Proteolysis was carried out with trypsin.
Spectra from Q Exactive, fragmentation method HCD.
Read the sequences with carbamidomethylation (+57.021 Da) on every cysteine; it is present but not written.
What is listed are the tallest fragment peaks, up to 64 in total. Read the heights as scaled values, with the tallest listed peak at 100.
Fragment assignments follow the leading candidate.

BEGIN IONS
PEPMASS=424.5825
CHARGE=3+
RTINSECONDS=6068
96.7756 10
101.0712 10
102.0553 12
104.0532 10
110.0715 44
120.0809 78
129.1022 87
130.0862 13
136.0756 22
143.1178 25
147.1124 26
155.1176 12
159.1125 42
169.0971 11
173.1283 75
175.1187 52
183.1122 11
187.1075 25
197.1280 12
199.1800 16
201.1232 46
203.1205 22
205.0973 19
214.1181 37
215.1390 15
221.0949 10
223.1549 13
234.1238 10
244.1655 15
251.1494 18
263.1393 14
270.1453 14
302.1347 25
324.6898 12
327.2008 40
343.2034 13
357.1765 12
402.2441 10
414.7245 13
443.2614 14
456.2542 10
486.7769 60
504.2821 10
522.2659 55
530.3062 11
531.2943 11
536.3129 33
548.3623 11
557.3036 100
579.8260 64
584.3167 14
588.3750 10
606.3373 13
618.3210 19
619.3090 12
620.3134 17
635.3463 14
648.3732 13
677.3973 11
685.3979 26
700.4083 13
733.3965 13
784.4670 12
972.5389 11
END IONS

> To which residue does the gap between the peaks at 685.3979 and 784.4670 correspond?
Spacing 99.0691 -> valine (V), residue mass 99.0684.

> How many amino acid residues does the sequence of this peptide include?
The peptide has 12 residues.

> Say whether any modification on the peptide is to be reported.
No.

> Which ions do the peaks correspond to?
173.1283 (a2), 175.1187 (y1), 183.1122 (b2-H2O), 201.1232 (b2), 343.2034 (y6 2+), 443.2614 (y8 2+), 486.7769 (y9 2+), 536.3129 (y10 2+), 557.3036 (y5), 579.8260 (y11 2+), 685.3979 (y6), 784.4670 (y7), 972.5389 (y9)

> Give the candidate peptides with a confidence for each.
LSVSTVKPLGDR 99%

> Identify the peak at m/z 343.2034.
The peak at m/z 343.2034 is assigned to y6 2+, which represents the last 6 residues (KPLGDR), charge 2+.

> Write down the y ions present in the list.
y1, y5, y6, y7, y8, y9, y10 and y11.